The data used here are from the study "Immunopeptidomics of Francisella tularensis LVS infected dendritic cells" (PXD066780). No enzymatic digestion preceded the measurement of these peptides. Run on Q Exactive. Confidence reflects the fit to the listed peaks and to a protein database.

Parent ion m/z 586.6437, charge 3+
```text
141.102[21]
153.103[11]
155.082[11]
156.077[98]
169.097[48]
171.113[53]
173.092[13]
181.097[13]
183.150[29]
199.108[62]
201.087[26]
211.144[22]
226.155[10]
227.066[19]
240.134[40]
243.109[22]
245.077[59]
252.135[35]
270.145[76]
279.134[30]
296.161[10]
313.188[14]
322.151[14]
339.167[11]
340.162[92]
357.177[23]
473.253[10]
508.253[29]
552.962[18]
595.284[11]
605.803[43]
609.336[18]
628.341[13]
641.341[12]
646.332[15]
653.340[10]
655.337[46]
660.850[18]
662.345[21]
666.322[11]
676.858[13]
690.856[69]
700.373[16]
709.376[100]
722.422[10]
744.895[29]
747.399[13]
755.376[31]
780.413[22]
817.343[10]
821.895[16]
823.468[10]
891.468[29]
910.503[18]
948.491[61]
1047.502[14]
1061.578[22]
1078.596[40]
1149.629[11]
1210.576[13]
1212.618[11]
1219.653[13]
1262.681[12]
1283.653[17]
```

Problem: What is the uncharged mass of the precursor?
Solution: Subtract 1.00728 from the m/z and multiply the result by 3: 1756.909 Da.

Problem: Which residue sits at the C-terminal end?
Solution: Histidine, symbol H.

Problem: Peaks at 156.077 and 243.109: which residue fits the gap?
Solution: The residue mass of serine (S) is 87.032, which matches the gap of 87.032.

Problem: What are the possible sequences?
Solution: TPAAPTSALGPKASPAPSH - 99%

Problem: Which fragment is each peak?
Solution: 141.102 [internal PA-CO]; 155.082 [internal GP]; 156.077 [y1]; 169.097 [internal PA]; 171.113 [a2]; 181.097 [b2-H2O]; 199.108 [b2]; 226.155 [internal PK]; 240.134 [internal PAA]; 243.109 [y2]; 252.135 [b3-H2O]; 270.145 [b3]; 322.151 [y3-H2O]; 340.162 [y3]; 357.177 [internal APTS]; 508.253 [y5]; 552.962 [y18+++]; 595.284 [y6]; 660.850 [y14++]; 666.322 [y7]; 700.373 [y15-H2O++]; 709.376 [y15++]; 744.895 [y16++]; 780.413 [y17++]; 891.468 [y9]; 948.491 [y10]; 1061.578 [y11]; 1219.653 [y13]